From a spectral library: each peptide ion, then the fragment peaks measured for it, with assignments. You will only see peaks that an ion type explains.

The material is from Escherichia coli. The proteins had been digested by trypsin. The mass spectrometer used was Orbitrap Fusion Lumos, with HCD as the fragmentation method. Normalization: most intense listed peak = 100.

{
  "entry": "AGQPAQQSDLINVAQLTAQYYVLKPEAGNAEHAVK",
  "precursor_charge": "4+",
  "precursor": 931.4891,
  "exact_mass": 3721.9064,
  "moz": [257.125, 425.216, 553.275, 561.783, 625.830, 681.334, 813.440, 883.394, 894.971, 927.234, 927.484, 959.001, 994.519, 996.480, 1045.043, 1101.585, 1102.086, 1109.564, 1122.558, 1156.273, 1165.615, 1192.610, 1201.132, 1223.606, 1250.658, 1307.687, 1322.678],
  "abundance": [29, 15, 18, 15, 14, 15, 17, 17, 28, 17, 33, 23, 54, 32, 100, 53, 81, 29, 68, 30, 58, 15, 56, 30, 17, 13, 15],
  "label": ["b3", "b5", "b6", "y11^2+", "y12^2+", "b7", "y15^2+", "b9", "y16^2+", "p-NH3^4+", "p-NH3^4+ iso1", "y17^2+", "y18^2+", "b10", "y19^2+", "y20^2+", "y20^2+ iso1", "b11", "y11", "y32^3+", "y21^2+", "y22-NH3^2+", "y22^2+", "b12", "y12", "y24^2+", "b13"]
}
Match probability: 99%

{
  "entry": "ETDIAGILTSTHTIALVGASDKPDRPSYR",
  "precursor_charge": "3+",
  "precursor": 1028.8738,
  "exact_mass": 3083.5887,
  "moz": [175.119, 328.115, 346.126, 431.215, 441.199, 459.210, 509.777, 512.237, 530.248, 569.258, 587.269, 672.360, 678.370, 682.342, 700.354, 813.436, 816.431, 872.976, 896.476, 913.833, 923.997, 952.175, 983.511, 992.028, 1018.543, 1022.870, 1042.551, 1086.068, 1136.591, 1184.123, 1193.133, 1204.125, 1249.675, 1250.178, 1269.670, 1278.187, 1304.698, 1313.705, 1427.764],
  "abundance": [6, 11, 24, 10, 10, 12, 14, 8, 4, 11, 17, 7, 16, 5, 18, 6, 4, 4, 4, 12, 5, 4, 4, 12, 14, 33, 12, 29, 81, 9, 100, 6, 12, 23, 4, 78, 5, 69, 4],
  "label": ["y1", "b3-H2O", "b3", "a4", "b4-H2O", "b4", "y8^2+", "b5-H2O", "b5", "b6-H2O", "b6", "a7", "y5", "b7-H2O", "b7", "b8", "y15^2+", "y16^2+", "b9-H2O", "y26^3+", "b19-H2O^2+", "y27^3+", "b10-H2O", "y18^2+", "y8", "p-H2O^3+", "y19^2+", "y20^2+", "y21^2+", "y22-H2O^2+", "y22^2+", "b24^2+", "y23^2+", "y23^2+ iso1", "y24-NH3^2+", "y24^2+", "y25-H2O^2+", "y25^2+", "y27^2+"]
}
Match probability: 99%

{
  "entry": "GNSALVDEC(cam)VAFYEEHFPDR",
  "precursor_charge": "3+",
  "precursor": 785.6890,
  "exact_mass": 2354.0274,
  "moz": [172.072, 175.119, 259.104, 312.131, 313.115, 387.200, 426.200, 779.683, 849.867, 907.381, 929.414, 956.916, 1013.458, 1048.974, 1092.487, 1239.547, 1310.583],
  "abundance": [10, 9, 12, 14, 9, 14, 11, 32, 18, 100, 12, 100, 83, 32, 30, 14, 23],
  "label": ["b2", "y1", "b3", "b4-H2O", "b4-NH3", "y3", "b5-NH3", "p-H2O^3+", "y13^2+", "y14^2+", "y7", "y15^2+", "y16^2+", "y17^2+", "y8", "y9", "y10"]
}
Match probability: 98%

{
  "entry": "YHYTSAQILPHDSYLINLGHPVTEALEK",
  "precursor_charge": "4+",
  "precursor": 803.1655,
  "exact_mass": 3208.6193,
  "moz": [235.120, 258.145, 273.135, 276.156, 301.130, 426.189, 460.278, 464.195, 482.731, 512.279, 679.355, 690.369, 711.707, 713.327, 723.313, 749.400, 762.399, 762.650, 762.900, 775.389, 798.662, 798.912, 799.163, 838.890, 851.370, 882.473, 886.491, 892.487, 895.435, 895.935, 916.155, 949.999, 964.455, 970.509, 1008.997, 1018.529, 1021.848, 1023.549, 1067.055, 1077.539, 1080.571, 1094.051, 1123.596, 1307.699],
  "abundance": [6, 4, 16, 6, 100, 5, 7, 25, 7, 7, 5, 7, 29, 5, 5, 4, 16, 31, 27, 17, 6, 21, 21, 4, 24, 9, 62, 4, 7, 8, 16, 10, 25, 57, 6, 11, 4, 6, 71, 23, 15, 8, 12, 9],
  "label": ["PH internal", "y2-H2O", "a2", "y2", "b2", "b7^2+", "y4", "b3", "b8^2+", "y9^2+", "y18^3+", "y6", "y19^3+", "PHDSYL internal", "b6", "y20^3+", "y27^4+", "y27^4+ iso1", "y27^4+ iso2", "b20^3+", "p-H2O^4+", "p-NH3^4+", "p-NH3^4+ iso1", "b14^2+", "b7", "y24^3+", "y8", "y16^2+", "b15^2+", "b15^2+ iso1", "y25^3+", "y17^2+", "b8", "y26^3+", "b17^2+", "y18^2+", "b27^3+", "y9", "y19^2+", "b9", "y10", "b19^2+", "y20^2+", "y12"]
}
Match probability: 99%

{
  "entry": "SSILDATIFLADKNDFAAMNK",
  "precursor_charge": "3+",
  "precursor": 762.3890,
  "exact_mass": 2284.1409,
  "moz": [173.129, 175.072, 199.181, 201.124, 227.176, 229.119, 261.157, 270.146, 288.120, 288.157, 342.204, 373.246, 383.230, 392.198, 401.205, 401.241, 463.235, 498.258, 516.269, 534.273, 587.305, 612.790, 669.332, 681.346, 704.369, 733.380, 742.867, 756.388, 796.369, 799.409, 849.933, 885.451, 910.412, 933.960, 942.965, 990.502, 999.507, 1038.507, 1056.049, 1099.566, 1153.534, 1224.572, 1337.656, 1484.724],
  "abundance": [2, 7, 4, 2, 3, 1, 4, 29, 1, 14, 2, 2, 1, 3, 2, 7, 3, 1, 3, 2, 1, 3, 3, 3, 12, 1, 9, 9, 1, 7, 14, 20, 3, 3, 89, 3, 100, 3, 25, 2, 4, 8, 4, 5],
  "label": ["SI-CO internal", "b2", "IL-CO internal", "SI internal", "IL internal", "LD internal", "y2", "b3-H2O", "DAT internal", "b3", "ILD internal", "a4", "b4-H2O", "y3", "LDAT internal", "b4", "y4", "b5-H2O", "b5", "y5", "b6", "y11^2+", "y12^2+", "y6", "y19^3+", "y20^3+", "y13^2+", "p-H2O^3+", "y7", "y14^2+", "y15^2+", "y16^2+", "y8", "y17-H2O^2+", "y17^2+", "y18-H2O^2+", "y18^2+", "y9", "y19^2+", "y20^2+", "y10", "y11", "y12", "y13"]
}
Match probability: 99%